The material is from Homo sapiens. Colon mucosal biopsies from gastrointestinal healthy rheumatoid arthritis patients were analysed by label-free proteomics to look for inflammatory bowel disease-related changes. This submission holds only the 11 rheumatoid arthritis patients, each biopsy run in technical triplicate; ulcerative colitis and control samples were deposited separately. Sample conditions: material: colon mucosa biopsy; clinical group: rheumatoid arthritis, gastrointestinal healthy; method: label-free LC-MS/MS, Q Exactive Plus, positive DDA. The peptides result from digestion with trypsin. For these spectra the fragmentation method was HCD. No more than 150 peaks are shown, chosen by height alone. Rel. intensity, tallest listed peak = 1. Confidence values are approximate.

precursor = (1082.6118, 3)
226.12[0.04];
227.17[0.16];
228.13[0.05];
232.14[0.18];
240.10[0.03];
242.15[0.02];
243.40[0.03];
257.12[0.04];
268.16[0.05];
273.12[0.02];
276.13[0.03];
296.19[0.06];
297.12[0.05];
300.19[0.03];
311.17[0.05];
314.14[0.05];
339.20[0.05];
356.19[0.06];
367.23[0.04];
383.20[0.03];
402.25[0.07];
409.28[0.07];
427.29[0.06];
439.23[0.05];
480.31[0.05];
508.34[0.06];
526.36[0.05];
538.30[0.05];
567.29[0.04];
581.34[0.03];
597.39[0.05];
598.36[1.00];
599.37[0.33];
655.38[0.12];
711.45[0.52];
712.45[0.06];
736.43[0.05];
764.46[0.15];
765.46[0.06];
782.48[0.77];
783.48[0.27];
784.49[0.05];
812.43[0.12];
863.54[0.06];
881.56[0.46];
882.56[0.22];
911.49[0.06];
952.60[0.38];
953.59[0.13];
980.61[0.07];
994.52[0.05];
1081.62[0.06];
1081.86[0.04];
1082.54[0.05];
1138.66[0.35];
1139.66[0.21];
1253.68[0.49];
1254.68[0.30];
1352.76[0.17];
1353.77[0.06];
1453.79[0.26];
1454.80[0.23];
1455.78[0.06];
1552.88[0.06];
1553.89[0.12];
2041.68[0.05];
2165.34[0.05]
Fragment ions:
  598.36 y6
  782.48 b8
  711.45 y7
  1253.68 y13
  881.56 b9
  952.60 y10
  1138.66 y12
  599.37 y6 13C
  1254.68 y13 13C
  783.48 b8 13C
  1453.79 y15
  1454.80 y15 13C
  882.56 b9 13C
  1139.66 y12 13C
  232.14 y2
  1352.76 y14
  227.17 b2
  764.46 b8-H2O
  953.59 y10 13C
  1553.89 y16 13C
  409.28 b4-H2O
  980.61 b10
  402.25 y4
  356.19 int(QQV)
  712.45 y7 13C
  427.29 b4
  863.54 b9-H2O
  1353.77 y14 13C
  508.34 b5-H2O
  765.46 b8-H2O 13C
  1552.88 y16
  526.36 b5
  314.14 int(QGQ)
  228.13 int(QV)
  268.16 int(PVA)
  597.39 b6
  784.49 b8 13C2
  257.12 int(QQ)
  367.23 int(PVAV)
  581.34 y6-NH3
  242.15 int(AVA)
Suggested sequence: LLVTVAGQVVSLAQGQQVTVDGEAVALPVAVGR with an M+1 precursor - 90%
Monoisotopic mass: 3243.8191 Da | Protein: IgGFc-binding protein (FCGBP, Q9Y6R7) | Location: 4910-4942 | Taxon: Homo sapiens | Residues whose order the peaks leave open: V3-T4, G7-Q8, S11-Q17, G22-E23, A24-A26, P28-V29, A30-V31, G32-R33